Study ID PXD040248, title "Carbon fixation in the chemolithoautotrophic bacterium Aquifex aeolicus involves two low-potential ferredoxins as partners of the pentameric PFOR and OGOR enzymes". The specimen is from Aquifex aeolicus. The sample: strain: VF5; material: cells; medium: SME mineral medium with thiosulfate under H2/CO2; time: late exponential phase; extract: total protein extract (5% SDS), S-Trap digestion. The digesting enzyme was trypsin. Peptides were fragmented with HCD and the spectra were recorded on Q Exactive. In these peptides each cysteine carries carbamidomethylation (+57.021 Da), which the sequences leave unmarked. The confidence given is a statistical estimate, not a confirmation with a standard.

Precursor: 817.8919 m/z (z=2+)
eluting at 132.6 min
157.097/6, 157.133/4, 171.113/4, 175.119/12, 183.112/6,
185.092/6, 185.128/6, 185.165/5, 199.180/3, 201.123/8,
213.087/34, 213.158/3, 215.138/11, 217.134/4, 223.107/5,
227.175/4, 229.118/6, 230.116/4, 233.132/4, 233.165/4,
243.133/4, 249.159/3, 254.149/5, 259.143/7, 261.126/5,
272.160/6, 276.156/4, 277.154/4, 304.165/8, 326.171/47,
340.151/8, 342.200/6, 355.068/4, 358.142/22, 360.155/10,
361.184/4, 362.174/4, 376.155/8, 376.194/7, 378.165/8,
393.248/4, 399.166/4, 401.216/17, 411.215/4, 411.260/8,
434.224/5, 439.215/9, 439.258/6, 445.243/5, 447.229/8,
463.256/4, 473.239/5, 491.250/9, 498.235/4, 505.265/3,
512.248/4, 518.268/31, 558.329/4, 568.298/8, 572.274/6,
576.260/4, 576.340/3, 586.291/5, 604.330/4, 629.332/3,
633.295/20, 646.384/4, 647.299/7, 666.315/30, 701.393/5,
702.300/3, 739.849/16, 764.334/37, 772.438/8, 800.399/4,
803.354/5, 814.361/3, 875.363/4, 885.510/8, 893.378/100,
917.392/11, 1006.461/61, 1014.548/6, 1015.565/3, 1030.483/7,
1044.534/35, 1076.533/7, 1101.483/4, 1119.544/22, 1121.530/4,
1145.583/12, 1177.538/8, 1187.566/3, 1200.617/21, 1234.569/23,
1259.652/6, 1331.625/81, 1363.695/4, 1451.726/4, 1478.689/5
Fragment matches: 175.119 y1 +R; 376.194 y3 +SN; 447.229 y4 +A; 518.268 y5 +A; 633.295 y6 +D; 764.334 y7 +M; 893.378 y8 +E; 1006.461 y9 +I; 1119.544 y10 +L; 1234.569 y11 +D; 1331.625 y12 +P; 666.315 y12++; 1478.689 y13 +F; 739.849 y13++; 157.097 b2 +GV; 304.165 b3 +F; 401.216 b4 +P; 629.332 b6 +DL; 875.363 y8-H2O; 498.235 b5-H2O; 185.092 int PD-CO; 199.180 int LI-CO; 201.123 int DL-CO; 213.087 int PD; 215.138 int IE-CO; 227.175 int LI; 229.118 int DL; 243.133 int IE; 326.171 int PDL; 342.200 int DLI; 360.155 int FPD; 473.239 int FPDL; 568.298 int PDLIE
Likeliest peptide: GVFPDLIEMDAASNR (99%)
PTMs: none; Calculated monoisotopic mass: 1633.7770 Da; Precursor mass error: -4.7 ppm; Explained intensity: 61%; Backbone bonds with an ion: 12 of 14; Protein match: DNA polymerase III subunit gamma/tau (dnaX, O67707); Order taken from the database: G1-V2, S13-N14
Likely co-fragmented peptide: QVEVFINTADDPER [z=2] - 702.300 y6; 803.354 y7; 917.392 y8; 1030.483 y9